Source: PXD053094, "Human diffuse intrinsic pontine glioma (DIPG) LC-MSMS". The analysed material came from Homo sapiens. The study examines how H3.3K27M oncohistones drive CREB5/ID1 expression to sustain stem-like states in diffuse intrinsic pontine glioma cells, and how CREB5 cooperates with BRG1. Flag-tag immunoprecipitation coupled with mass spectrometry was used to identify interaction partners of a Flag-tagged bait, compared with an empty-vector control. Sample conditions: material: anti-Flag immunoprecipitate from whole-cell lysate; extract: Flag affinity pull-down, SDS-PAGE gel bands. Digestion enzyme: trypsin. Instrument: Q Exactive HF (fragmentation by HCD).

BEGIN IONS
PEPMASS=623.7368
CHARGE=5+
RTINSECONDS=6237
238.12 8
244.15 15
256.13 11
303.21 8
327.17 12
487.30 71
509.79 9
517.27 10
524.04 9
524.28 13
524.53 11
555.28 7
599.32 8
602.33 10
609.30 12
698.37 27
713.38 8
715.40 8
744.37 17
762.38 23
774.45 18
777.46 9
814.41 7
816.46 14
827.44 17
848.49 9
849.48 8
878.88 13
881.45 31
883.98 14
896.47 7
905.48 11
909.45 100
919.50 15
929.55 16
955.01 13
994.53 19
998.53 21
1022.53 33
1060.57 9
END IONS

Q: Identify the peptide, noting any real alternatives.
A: LREEFSFIPSAALDLLDHMLTLDPSKR
How sure: very strong, 99%

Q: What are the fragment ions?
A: y(4) 2+ (244.15) | b(4)-NH3 2+ (256.13) | y(2) (303.21) | int. PSAA (327.17) | y(4) (487.30) | int. PSAALD (555.28) | y(10) 2+ (599.32) | y(5) (602.33) | y(19) 3+ (698.37) | y(12) 2+ (713.38) | y(6) (715.40) | b(6)-H2O (744.37) | b(6) (762.38) | y(7) (816.46) | y(14) 2+ (827.44) | a(7) (881.45) | y(15) 2+ (883.98) | b(7) (909.45) | y(16) 2+ (919.50) | y(8) (929.55) | y(17) 2+ (955.01) | a(8) (994.53) | y(18) 2+ (998.53) | b(8) (1022.53)